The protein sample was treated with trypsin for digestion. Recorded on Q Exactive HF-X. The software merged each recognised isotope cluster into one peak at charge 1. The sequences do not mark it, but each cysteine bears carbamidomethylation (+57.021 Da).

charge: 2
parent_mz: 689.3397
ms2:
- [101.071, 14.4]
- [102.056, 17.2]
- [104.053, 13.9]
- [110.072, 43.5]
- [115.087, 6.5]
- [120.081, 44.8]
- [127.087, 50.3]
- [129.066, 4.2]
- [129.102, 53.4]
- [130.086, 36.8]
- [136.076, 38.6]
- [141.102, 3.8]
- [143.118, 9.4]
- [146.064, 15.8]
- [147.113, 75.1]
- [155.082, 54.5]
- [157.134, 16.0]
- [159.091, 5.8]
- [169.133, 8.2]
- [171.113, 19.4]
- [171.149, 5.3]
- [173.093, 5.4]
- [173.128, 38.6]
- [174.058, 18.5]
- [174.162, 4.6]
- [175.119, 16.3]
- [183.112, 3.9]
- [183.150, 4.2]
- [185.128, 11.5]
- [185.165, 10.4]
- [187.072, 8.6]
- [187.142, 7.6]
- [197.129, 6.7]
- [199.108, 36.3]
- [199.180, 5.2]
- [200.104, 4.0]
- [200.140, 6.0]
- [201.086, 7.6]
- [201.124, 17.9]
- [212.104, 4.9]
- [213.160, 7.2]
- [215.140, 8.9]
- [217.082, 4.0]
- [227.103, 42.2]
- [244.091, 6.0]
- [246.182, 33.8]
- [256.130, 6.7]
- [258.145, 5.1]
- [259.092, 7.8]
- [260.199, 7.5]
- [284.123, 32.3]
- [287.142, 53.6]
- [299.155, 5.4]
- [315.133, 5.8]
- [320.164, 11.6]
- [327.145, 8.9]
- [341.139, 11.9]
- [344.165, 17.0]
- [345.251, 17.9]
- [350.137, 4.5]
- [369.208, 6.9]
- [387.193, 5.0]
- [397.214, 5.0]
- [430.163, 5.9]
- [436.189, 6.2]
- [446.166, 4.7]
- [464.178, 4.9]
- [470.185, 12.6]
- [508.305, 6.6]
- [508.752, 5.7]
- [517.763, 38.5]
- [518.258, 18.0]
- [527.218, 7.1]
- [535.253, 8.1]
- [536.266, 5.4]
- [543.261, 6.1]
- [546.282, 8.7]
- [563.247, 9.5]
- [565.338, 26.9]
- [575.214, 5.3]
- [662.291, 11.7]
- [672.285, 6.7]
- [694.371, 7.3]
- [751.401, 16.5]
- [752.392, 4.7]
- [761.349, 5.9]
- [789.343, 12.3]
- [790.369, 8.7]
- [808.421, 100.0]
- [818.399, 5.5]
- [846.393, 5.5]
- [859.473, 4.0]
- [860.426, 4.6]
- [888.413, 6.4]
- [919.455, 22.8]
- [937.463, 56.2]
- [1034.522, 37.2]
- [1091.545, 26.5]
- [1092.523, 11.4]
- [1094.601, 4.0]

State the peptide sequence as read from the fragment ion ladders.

The precursor, m/z 689.3397 with charge state 2+, has neutral mass 1376.665 Da.

The y series is read from the C-terminus and starts from water plus a proton (19.018):
y1 147.113: +128.095 = K
y2 246.182: +99.069 = V
y3 345.251: +99.069 = V
y5 565.338: +220.087 = a gap that could be G + Y
y6 694.371: +129.033 = E
y7 751.401: +57.030 = G
y8 808.421: +57.020 = G
y9 937.463: +129.042 = E
y10 1034.522: +97.059 = P
y11 1091.545: +57.023 = G
From the end of the y ladder to the whole peptide (MH+): 286.13 = a stretch of undetermined residues

The b ladder begins at 1.007 (a proton) and is read from the N-terminus:
b1 174.058: +173.051 = M with the terminal +42.01
b2 287.142: +113.084 = L/I
b3 344.165: +57.023 = G

Together the steps give (ac)-MLGPEGGE(220.087 Da)VVK, with each open stretch written as its mass. L stands for leucine or isoleucine, which have the same mass.

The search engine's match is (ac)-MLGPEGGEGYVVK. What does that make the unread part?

220.087: GY, 220.085 by calculation
Total: 1376.665 Da calculated, 1376.665 Da from the precursor.

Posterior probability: 99%
Assigned peaks:
102.06: E immonium
104.05: M immonium
127.09: GP-CO internal
129.10: y1-H2O
130.09: y1-NH3
136.08: Y immonium
143.12: LG-CO internal
146.06: a1
147.11: y1
155.08: GP internal
171.11: LG internal
174.06: b1
187.07: EG internal
199.11: PE-CO internal
227.10: PE internal
244.09: EGG internal
246.18: y2
284.12: GPE internal
287.14: b2
320.16: GYV internal
344.17: b3
345.25: y3
350.14: EGY internal
508.75: y10-H2O++
517.76: y10++
565.34: y5
694.37: y6
751.40: y7
808.42: y8
919.46: y9-H2O
937.46: y9
1034.52: y10
1091.55: y11